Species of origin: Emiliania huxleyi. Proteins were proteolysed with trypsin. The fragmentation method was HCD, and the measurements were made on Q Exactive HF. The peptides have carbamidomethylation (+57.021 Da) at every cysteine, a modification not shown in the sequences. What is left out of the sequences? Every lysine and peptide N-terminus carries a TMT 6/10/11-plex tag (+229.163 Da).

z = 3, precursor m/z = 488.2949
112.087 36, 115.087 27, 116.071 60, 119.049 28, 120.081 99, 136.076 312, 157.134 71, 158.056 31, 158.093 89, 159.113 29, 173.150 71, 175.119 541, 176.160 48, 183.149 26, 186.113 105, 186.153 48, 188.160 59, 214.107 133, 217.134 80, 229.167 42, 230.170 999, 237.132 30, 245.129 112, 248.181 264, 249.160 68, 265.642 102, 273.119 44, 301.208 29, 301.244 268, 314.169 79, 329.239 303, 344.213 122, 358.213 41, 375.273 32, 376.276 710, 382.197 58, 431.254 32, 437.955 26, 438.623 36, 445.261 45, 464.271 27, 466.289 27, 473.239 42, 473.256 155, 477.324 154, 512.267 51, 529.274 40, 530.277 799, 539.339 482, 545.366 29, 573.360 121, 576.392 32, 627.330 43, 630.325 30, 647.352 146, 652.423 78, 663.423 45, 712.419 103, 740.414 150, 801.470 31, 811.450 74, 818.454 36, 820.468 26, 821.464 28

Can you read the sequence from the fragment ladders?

With a charge of 3+, the precursor at m/z 488.2949 amounts to 1461.863 Da as a neutral molecule.

We read the y series from the C-terminus, starting from water plus a proton (19.018):
y1 376.276: +357.258 = K(+229.16)
y2 539.339: +163.063 = Y
y3 652.423: +113.084 = L/I
MH+ exceeds the last y ion by 810.45, corresponding to unidentified residues

Stepping through the b ions from the N-terminus, beginning from a proton (1.007):
b1 344.213: +343.206 = N with the terminal +229.16
b2 473.256: +129.043 = E
b3 530.277: +57.021 = G
b4 627.330: +97.053 = P
b5 740.414: +113.084 = L/I
b6 811.450: +71.036 = A
Subtracting water and the last b ion from MH+: 633.41 = unidentified residues

Peptide match NEGPLALYK; calc. mass 1461.860 Da. Telling L from I takes more than these masses.

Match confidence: 0.99
Fragment annotation:
mz,ion
230.170,whole tag
530.277,b3+
376.276,y1+
539.339,y2+
136.076,Imm-Y
473.256,b2+
740.414,b5+
344.213,b1+
712.419,a5+
652.423,y3+
811.450,b6+
512.267,b3-H2O+
445.261,a2+
627.330,b4+